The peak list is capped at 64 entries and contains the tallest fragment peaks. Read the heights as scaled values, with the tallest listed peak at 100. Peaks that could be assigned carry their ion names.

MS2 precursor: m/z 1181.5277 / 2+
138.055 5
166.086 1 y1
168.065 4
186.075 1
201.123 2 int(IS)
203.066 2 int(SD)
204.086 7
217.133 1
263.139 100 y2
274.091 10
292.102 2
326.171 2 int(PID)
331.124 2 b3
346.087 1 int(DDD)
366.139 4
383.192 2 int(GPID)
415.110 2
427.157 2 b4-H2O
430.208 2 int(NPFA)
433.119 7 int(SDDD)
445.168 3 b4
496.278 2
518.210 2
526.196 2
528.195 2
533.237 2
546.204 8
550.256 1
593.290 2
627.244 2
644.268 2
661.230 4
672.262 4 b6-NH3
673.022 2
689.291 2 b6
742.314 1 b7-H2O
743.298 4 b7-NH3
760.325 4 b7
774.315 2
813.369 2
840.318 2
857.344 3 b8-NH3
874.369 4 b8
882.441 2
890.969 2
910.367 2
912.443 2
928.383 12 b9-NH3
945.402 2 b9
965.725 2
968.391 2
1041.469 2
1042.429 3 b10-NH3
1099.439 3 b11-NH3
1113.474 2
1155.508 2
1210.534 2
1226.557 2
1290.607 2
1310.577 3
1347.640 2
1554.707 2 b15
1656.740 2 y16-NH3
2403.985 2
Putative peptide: QSDNPFANANGPIDISDDDLPF
Conf.: fairly confident
Modifications: none; Molecular formula: C102H148N26O39; Monoisotopic mass: 2361.0397 Da; Mass error: +0.5 ppm; Explained intensity: 64%; Cleavages seen: 9 of 21; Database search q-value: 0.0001; Precursor neutral mass: 2361.041 Da

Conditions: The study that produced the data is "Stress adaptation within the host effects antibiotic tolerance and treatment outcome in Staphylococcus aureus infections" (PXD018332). The material is from Staphylococcus aureus. Recorded for this sample: extract: insoluble protein fraction, trypsin digest. The digest was prepared with trypsin. Data acquired on Q Exactive.